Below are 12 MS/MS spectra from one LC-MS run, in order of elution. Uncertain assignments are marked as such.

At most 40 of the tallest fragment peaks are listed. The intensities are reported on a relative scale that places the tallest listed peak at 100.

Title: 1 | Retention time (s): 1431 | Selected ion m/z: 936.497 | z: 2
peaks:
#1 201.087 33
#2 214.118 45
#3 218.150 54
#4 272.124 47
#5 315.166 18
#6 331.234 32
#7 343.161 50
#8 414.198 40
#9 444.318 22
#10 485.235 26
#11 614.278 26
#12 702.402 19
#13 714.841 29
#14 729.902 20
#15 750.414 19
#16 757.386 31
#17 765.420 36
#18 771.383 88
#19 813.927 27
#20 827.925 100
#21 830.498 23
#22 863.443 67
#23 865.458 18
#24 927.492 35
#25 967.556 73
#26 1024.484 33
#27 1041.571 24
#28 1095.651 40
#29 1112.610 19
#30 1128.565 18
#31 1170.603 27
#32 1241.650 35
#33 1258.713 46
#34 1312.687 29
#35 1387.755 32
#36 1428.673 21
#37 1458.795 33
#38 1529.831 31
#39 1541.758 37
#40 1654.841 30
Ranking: {"AAAEAAEYKHKEELIAK": "confident, 99%"}
Explained intensity: 84%
Backbone bonds with an ion: 14 of 16
Protein's organism: Chaetomium thermophilum
Residues whose order the peaks leave open: none
Identified fragments: b(15)++ at 827.93, b(14)++ at 771.38, y(8) at 967.56, b(16)++ at 863.44, y(2) at 218.15, b(4) at 343.16, int AAE at 272.12, y(10) at 1258.71, b(3) at 214.12, y(9) at 1095.65, b(5) at 414.20, b(14) at 1541.76, y(13)++ at 765.42, precursor-H2O++ at 927.49, y(12) at 1458.80, b(10)-H2O at 1024.48, int AE at 201.09, y(11) at 1387.76, y(3) at 331.23, y(13) at 1529.83, b(15) at 1654.84, b(13)++ at 714.84, b(7) at 614.28, b(6) at 485.24, y(7) at 830.50, y(4) at 444.32, b(13) at 1428.67, y(12)++ at 729.90, y(6) at 702.40, y(15)++ at 865.46, a(4) at 315.17

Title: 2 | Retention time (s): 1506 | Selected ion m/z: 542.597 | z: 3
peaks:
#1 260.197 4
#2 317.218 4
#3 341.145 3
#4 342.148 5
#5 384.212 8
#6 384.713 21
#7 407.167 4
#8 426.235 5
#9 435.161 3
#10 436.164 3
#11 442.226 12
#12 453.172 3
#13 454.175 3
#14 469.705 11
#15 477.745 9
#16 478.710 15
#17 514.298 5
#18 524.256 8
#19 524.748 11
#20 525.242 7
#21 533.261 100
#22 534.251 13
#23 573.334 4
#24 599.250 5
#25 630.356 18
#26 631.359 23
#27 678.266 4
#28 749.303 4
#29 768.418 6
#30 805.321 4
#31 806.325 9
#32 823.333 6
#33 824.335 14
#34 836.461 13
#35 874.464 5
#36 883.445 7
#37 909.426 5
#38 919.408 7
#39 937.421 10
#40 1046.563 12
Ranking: {"TNDSDEKPPQPEIR": "tentative, 60%", "none of these": "tentative, 40%"}
Identified fragments: y(7) at 836.46, y(4) at 514.30

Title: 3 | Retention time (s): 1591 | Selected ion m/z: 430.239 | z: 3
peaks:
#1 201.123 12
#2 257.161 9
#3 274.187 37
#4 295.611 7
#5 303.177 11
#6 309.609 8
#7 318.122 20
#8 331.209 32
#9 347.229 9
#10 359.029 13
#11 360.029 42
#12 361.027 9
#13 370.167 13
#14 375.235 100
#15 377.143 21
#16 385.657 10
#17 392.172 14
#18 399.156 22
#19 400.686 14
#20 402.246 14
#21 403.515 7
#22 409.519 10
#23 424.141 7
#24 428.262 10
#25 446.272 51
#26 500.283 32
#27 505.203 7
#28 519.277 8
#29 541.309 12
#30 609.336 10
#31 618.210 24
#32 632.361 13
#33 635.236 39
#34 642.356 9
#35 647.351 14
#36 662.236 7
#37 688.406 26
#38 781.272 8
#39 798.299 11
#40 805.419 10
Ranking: {"TRIEFTGHSLK": "fairly confident, 90%"}
Explained intensity: 12%
Backbone bonds with an ion: 5 of 10
Protein's organism: Chaetomium thermophilum
Residues whose order the peaks leave open: T1-E4, S9-K11
Identified fragments: b(4) at 500.28, b(5) at 647.35, y(5) at 541.31, b(7) at 805.42, y(6) at 642.36, y(3) at 347.23

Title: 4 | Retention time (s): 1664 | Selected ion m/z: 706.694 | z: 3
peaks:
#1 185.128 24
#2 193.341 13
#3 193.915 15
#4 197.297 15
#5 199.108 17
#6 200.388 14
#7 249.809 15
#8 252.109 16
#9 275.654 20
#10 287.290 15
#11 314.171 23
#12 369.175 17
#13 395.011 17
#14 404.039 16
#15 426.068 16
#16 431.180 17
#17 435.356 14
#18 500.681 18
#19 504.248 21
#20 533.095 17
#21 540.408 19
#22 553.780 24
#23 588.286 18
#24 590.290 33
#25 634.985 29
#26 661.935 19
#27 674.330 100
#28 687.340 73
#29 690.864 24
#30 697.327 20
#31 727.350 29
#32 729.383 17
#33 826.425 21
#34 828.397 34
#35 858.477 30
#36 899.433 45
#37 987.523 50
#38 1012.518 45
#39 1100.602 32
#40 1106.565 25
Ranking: {"SKHNGVDPTAVIATHGADATR": "fairly confident, 90%"}
Explained intensity: 35%
Backbone bonds with an ion: 9 of 20
Protein's organism: Chaetomium thermophilum
Residues whose order the peaks leave open: S1-K2, H3-N4, G5-D7, P8-A10, G16-R21
Identified fragments: y(9) at 899.43, y(10) at 1012.52, y(8) at 828.40, y(6) at 590.29, y(19)+++ at 634.99, y(7) at 727.35, b(11) at 1106.57, y(14)++ at 690.86, b(11)++ at 553.78, y(17)++ at 826.43, b(10)++ at 504.25, int GVDP at 369.18, b(2)-NH3 at 199.11

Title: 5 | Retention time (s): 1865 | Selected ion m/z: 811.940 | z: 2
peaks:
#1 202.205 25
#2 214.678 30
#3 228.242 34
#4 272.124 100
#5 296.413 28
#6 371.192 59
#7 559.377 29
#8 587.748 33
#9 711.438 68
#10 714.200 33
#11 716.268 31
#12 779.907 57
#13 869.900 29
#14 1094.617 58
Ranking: {"[+42.0106]-SAAVASPASQPPKLEK": "fairly confident, 90%"}
Explained intensity: 46%
Backbone bonds with an ion: 4 of 15
Protein's organism: Chaetomium thermophilum
Residues whose order the peaks leave open: S1-A3, A5-S6, P7-Q10, P11-K16
Identified fragments: b(3) at 272.12, y(6) at 711.44, b(4) at 371.19, y(10) at 1094.62

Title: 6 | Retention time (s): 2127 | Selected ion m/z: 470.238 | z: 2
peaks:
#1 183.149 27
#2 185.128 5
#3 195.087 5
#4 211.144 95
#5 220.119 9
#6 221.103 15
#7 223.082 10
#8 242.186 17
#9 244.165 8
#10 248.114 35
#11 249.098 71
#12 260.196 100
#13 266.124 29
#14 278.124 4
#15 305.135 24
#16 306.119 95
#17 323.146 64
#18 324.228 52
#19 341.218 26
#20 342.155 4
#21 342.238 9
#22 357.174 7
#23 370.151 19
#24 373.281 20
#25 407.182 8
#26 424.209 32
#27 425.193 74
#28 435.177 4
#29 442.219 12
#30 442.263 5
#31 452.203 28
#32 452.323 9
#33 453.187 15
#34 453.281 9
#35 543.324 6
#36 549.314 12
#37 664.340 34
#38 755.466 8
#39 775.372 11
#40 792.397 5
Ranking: {"FQDFLNR": "fairly confident, 90%"}
Explained intensity: 6%
Backbone bonds with an ion: 3 of 6
Protein's organism: Chaetomium thermophilum
Residues whose order the peaks leave open: F4-R7
Identified fragments: y(5) at 664.34, y(4) at 549.31, y(6)-NH3 at 775.37, y(6) at 792.40

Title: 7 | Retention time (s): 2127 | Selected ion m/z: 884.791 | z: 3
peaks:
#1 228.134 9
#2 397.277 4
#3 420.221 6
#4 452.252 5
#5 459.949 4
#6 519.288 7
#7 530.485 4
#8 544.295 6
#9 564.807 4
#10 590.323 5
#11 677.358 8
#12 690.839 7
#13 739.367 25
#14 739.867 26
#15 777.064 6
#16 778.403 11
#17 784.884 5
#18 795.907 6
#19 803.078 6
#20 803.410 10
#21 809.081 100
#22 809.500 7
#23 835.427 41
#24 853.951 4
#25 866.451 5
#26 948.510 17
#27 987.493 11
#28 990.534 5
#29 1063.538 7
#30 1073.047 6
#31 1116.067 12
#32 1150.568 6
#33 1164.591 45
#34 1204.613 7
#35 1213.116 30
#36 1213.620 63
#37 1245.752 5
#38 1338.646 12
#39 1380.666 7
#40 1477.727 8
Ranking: {"GAVPPSGIPRPVADTSSDIGTSAVSASR": "confident, 99%"}
Explained intensity: 71%
Backbone bonds with an ion: 14 of 27
Protein's organism: Chaetomium thermophilum
Residues whose order the peaks leave open: G1-V3, S6-I8, P9-D14, T15-S16, S25-R28
Identified fragments: y(25)+++ at 809.08, y(25)++ isotope at 1213.62, y(24)++ at 1164.59, y(9) at 835.43, y(25)++ at 1213.12, y(10) at 948.51, y(23)++ at 1116.07, y(14) at 1338.65, y(20)++ at 987.49, y(8) at 778.40, b(3) at 228.13, y(7) at 677.36, y(25)-NH3++ at 1204.61, y(11) at 1063.54, y(5) at 519.29, y(4) at 420.22, y(12) at 1150.57, y(6) at 590.32, int PPSGI at 452.25

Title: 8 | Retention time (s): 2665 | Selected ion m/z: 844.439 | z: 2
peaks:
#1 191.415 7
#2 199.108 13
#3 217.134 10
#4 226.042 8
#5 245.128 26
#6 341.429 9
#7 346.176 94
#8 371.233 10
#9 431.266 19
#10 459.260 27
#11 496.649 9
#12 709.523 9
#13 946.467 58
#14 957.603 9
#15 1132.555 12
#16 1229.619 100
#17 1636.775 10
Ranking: {"TPFIPSVPASLEGNMK": "fairly confident, 90%"}
Explained intensity: 81%
Backbone bonds with an ion: 4 of 15
Protein's organism: Chaetomium thermophilum
Residues whose order the peaks leave open: T1-P2, P5-V7, P8-K16
Identified fragments: y(12) at 1229.62, b(3) at 346.18, y(9) at 946.47, b(4) at 459.26, int PF at 245.13, a(4) at 431.27, b(2) at 199.11, int PF-CO at 217.13

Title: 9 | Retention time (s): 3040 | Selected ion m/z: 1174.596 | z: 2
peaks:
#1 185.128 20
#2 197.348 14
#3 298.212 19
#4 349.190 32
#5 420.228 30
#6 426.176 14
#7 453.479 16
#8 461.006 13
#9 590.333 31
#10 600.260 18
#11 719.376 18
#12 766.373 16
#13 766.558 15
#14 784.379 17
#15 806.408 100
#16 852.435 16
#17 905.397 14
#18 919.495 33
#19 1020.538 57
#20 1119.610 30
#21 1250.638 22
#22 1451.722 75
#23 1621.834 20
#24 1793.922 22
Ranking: {"LAIEEGNGISNMVTISEGLAAMK": "confident, 99%"}
Explained intensity: 78%
Backbone bonds with an ion: 14 of 22
Protein's organism: Chaetomium thermophilum
Residues whose order the peaks leave open: L1-A2, E4-N7, S10-N11, G18-L19, A21-K23
Identified fragments: y(8) at 806.41, y(14) at 1451.72, y(10) at 1020.54, y(9) at 919.50, y(3) at 349.19, y(6) at 590.33, y(4) at 420.23, y(11) at 1119.61, y(12) at 1250.64, y(16) at 1621.83, b(2) at 185.13, b(3) at 298.21, y(7) at 719.38, b(8) at 784.38, b(8)-H2O at 766.37

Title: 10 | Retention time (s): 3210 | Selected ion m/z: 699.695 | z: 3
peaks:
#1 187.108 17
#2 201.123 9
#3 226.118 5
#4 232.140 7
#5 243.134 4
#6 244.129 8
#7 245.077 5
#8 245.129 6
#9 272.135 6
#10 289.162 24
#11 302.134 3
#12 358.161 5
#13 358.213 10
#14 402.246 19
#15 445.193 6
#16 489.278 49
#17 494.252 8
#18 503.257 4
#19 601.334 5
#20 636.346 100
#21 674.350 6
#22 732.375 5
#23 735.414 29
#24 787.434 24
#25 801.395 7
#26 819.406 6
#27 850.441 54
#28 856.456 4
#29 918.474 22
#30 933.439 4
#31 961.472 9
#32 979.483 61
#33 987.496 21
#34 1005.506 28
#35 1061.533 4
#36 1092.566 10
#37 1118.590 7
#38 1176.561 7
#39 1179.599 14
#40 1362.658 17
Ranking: {"SVDKPFLMSIEDVFSIGGR": "confident, 99%"}
Explained intensity: 93%
Backbone bonds with an ion: 14 of 18
Protein's organism: Chaetomium thermophilum
Residues whose order the peaks leave open: S1-V2, K4-F6, G18-R19
Identified fragments: y(6) at 636.35, y(9) at 979.48, y(8) at 850.44, y(5) at 489.28, y(7) at 735.41, b(9) at 1005.51, y(3) at 289.16, b(7) at 787.43, b(8) at 918.47, b(9)-H2O at 987.50, y(4) at 402.25, b(12) at 1362.66, b(2) at 187.11, y(11) at 1179.60, int PFL at 358.21, y(10) at 1092.57, y(9)-H2O at 961.47, int SI at 201.12, b(9)-H2O++ at 494.25, int DK at 244.13, y(2) at 232.14, b(10) at 1118.59, b(6) at 674.35, int SIED at 445.19, y(3)-NH3 at 272.14, int PF at 245.13, int IED at 358.16, int ED at 245.08, b(9)++ at 503.26, int IE at 243.13, b(3) at 302.13

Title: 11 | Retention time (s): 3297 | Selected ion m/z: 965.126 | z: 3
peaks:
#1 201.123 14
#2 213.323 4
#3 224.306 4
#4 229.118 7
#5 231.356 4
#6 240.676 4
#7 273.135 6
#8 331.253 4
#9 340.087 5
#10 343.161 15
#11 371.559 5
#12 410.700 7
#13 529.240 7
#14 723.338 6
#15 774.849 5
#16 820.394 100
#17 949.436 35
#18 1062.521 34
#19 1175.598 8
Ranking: {"DINWVNEQASGEFDLLLEPGENTFR": "fairly confident, 90%"}
Explained intensity: 85%
Backbone bonds with an ion: 8 of 24
Protein's organism: Chaetomium thermophilum
Residues whose order the peaks leave open: D1-I2, V5-L15, G20-R25
Identified fragments: y(7) at 820.39, y(8) at 949.44, y(9) at 1062.52, b(3) at 343.16, a(2) at 201.12, y(10) at 1175.60, b(2) at 229.12, y(7)++ at 410.70, b(4) at 529.24, y(6) at 723.34

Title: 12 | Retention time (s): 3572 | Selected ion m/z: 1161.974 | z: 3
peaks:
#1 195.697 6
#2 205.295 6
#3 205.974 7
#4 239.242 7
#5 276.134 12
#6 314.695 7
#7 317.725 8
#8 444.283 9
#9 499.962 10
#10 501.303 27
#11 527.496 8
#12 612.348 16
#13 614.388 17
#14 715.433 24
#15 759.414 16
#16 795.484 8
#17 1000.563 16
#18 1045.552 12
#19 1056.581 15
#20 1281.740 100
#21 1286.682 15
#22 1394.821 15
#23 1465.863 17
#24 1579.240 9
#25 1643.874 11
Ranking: {"LNRVEFPSLTEVGSLTFQALPALDAVTLGPLSK": "fairly confident, 90%"}
Explained intensity: 78%
Backbone bonds with an ion: 12 of 32
Protein's organism: Chaetomium thermophilum
Residues whose order the peaks leave open: L1-E5, P7-L9, T10-E11, V12-Q18, P21-L23, D24-V26, P30-K33
Identified fragments: y(13) at 1281.74, y(5) at 501.30, y(7) at 715.43, y(15) at 1465.86, y(6) at 614.39, y(10) at 1000.56, b(5) at 612.35, b(6) at 759.41, b(9) at 1056.58, b(11) at 1286.68, y(14) at 1394.82, int FQ at 276.13, b(19)++ at 1045.55, y(4) at 444.28

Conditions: Organism of origin: Thermochaetoides thermophila. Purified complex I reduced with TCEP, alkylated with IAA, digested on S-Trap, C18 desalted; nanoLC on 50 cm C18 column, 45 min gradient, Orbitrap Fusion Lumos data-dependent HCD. Sample conditions: material: purified mitochondrial complex I. Proteins were cut into peptides with trypsin. Fragmentation by HCD; spectra measured on Orbitrap Fusion Lumos.